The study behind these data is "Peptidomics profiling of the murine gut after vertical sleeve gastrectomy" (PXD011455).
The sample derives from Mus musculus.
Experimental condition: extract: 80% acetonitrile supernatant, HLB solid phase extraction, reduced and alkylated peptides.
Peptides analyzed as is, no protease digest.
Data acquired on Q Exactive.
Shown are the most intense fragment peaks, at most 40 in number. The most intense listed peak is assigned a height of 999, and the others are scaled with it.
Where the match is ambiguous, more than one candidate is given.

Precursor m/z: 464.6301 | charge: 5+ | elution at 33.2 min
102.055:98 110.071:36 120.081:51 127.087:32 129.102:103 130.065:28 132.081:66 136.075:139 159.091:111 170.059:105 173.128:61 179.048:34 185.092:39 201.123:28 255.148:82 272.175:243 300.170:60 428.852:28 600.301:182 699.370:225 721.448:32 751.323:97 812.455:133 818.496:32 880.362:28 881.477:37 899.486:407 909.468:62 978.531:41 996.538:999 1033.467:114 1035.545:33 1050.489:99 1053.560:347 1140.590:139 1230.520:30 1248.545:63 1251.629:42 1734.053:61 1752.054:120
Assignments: y1 at 179.048, y4 at 600.301, y5 at 699.370, y6 at 812.455, y7 at 899.486, y8 at 996.538, y9 at 1053.560, y10 at 1140.590, b2 at 300.170, b8 at 1050.489, y7-H2O at 881.477, y8-H2O at 978.531, y9-H2O at 1035.545, y11-H2O at 1251.629, b8-NH3 at 1033.467, b10-H2O at 1248.545, a2 at 272.175, internal-IS-CO at 173.128, internal-PS at 185.092, internal-IS at 201.123, Imm-E at 102.055, Imm-H at 110.071, Imm-Y at 136.075, Imm-W at 159.091
Assignment: WISKQEYDESGPSIVHRKC[Carbamidomethyl]
Confidence: 99%
Runners-up: n/a
Modifications: carbamidomethylation on C19
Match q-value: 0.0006